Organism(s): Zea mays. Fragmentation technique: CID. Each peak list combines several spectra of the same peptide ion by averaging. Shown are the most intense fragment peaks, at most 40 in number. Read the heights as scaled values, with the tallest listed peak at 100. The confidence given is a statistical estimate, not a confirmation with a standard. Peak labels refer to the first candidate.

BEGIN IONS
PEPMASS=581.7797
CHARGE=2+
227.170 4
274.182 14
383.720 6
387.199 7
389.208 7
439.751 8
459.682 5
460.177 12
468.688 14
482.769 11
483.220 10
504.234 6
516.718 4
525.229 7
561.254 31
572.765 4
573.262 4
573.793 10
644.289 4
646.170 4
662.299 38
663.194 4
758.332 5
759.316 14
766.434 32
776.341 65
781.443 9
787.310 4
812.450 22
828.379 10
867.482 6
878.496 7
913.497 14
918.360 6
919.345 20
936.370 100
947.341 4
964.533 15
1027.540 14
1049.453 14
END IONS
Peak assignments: 274.182 -> y2 +VR | 389.208 -> y3 +D | 504.234 -> y4 +D | 561.254 -> y5 +G | 662.299 -> y6 +T | 776.341 -> y7 +N | 936.370 -> y8 +C(+57.02) | 468.688 -> y8++ | 1049.453 -> y9 +L | 525.229 -> y9++ | 227.170 -> b2 +LL | 387.199 -> b3 +C(+57.02) | 644.289 -> y6-H2O | 758.332 -> y7-H2O | 759.316 -> y7-NH3 | 918.360 -> y8-H2O | 919.345 -> y8-NH3 | 459.682 -> y8-H2O++ | 460.177 -> y8-NH3++ | 516.718 -> y9-NH3++ | 572.765 -> parent-H2O++ | 573.262 -> parent-NH3++
Candidate: LLC(+57.02)NTGDDVR
Estimated confidence: secure
Monoisotopic mass: 1161.5448 Da
Intensity explained: 67%
Backbone bonds with an ion: 8 of 9
Order taken from the database: V9-R10